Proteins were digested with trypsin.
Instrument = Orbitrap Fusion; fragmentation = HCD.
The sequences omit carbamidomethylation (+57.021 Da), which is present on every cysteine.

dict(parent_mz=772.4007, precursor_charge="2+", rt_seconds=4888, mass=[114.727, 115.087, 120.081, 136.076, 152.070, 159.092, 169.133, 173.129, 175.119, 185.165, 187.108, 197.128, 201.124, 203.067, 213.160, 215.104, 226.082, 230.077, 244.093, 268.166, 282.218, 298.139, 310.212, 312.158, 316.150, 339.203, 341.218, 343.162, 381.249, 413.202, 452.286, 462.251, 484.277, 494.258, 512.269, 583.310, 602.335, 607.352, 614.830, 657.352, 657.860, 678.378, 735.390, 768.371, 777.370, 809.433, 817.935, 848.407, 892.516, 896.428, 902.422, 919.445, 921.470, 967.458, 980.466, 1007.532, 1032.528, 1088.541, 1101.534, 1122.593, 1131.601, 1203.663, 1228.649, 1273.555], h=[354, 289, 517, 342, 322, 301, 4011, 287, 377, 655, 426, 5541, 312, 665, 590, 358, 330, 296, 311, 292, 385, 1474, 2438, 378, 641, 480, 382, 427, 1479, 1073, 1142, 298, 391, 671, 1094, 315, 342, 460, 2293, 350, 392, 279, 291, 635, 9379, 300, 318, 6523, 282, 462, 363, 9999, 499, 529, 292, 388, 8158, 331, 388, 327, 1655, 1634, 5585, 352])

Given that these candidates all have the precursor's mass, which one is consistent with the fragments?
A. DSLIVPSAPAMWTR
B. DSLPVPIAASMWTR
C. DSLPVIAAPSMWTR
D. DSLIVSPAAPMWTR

Answer: C

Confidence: very high
Peak identities:
| m/z | ion |
|---|---|
| 175.119 | y1 |
| 777.370 | y6 |
| 848.407 | y7 |
| 919.445 | y8 |
| 1032.528 | y9 |
| 1131.601 | y10 |
| 1228.649 | y11 |
| 614.830 | y11++ |
| 203.067 | b2 |
| 316.150 | b3 |
| 413.202 | b4 |
| 512.269 | b5 |
| 902.422 | y8-NH3 |
| 298.139 | b3-H2O |
| 494.258 | b5-H2O |
| 678.378 | b7-H2O |
| 484.277 | a5 |
| 169.133 | PV-CO internal |
| 173.129 | SL-CO internal |
| 185.165 | VI-CO internal |
| 197.128 | PV internal |
| 201.124 | SL internal |
| 213.160 | VI internal |
| 310.212 | LPV internal |
| 381.249 | PVIA internal |
| 452.286 | PVIAA internal |
| 159.092 | imm. W |